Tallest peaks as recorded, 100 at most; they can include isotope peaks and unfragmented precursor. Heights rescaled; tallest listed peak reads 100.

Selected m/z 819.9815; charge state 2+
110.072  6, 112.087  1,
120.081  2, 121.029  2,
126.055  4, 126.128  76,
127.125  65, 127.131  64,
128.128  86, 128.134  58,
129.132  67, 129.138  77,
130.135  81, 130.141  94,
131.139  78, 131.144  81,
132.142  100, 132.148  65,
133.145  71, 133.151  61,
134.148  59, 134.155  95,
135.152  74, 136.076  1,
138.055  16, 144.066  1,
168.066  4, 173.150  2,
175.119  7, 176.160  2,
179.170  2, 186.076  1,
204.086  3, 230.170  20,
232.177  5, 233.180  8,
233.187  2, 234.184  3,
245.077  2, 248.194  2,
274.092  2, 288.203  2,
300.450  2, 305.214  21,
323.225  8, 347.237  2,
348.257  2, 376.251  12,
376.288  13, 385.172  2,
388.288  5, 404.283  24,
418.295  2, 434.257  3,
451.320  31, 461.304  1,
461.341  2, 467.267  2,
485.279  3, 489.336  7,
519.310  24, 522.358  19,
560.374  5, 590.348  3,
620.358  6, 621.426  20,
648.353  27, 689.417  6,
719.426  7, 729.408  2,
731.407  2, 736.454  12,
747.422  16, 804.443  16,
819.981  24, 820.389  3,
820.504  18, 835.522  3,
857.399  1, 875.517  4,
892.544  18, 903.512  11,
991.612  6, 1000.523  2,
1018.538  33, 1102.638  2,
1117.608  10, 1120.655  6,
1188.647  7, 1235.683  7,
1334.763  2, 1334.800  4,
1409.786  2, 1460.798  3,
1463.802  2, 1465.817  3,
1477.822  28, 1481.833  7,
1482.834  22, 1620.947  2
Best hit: (tmtpro)-VDEVGVDVAK(tmtpro)
Probability correct: 99%
Modifications: a TMTpro tag on the N-terminus and a TMTpro tag on K10
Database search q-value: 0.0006
Cleavage: one end was not made by the enzyme
Order taken from the database: none
Peak labels: 451.320 is y1; 522.358 is y2; 621.426 is y3; 736.454 is y4; 835.522 is y5; 892.544 is y6; 991.612 is y7; 1120.655 is y8; 1235.683 is y9; 404.283 is b1; 519.310 is b2; 648.353 is b3; 747.422 is b4; 804.443 is b5; 903.512 is b6; 1018.538 is b7; 1117.608 is b8; 1188.647 is b9; 719.426 is y4-NH3; 875.517 is y6-NH3; 1102.638 is y8-H2O; 729.408 is b4-H2O; 1000.523 is b7-H2O; 376.288 is a1; 620.358 is a3; 819.981 is precursor(2+); 245.077 is internal DE; 305.214 is cleaved tag; 126.128 is tag reporter; 127.125 is tag reporter; 127.131 is tag reporter; 128.128 is tag reporter; 128.134 is tag reporter; 129.132 is tag reporter; 129.138 is tag reporter; 130.135 is tag reporter; 130.141 is tag reporter; 131.139 is tag reporter; 131.144 is tag reporter; 132.142 is tag reporter; 132.148 is tag reporter; 133.145 is tag reporter; 133.151 is tag reporter; 134.148 is tag reporter; 134.155 is tag reporter; 135.152 is tag reporter

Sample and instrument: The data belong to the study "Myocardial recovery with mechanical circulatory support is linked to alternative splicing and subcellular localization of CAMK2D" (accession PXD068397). Biological source: Homo sapiens. The sample was digested using trypsin. What were the spectra measured on? Q Exactive HF-X. Fragment m/z values are singly charged equivalents where a charge could be assigned, and as recorded otherwise.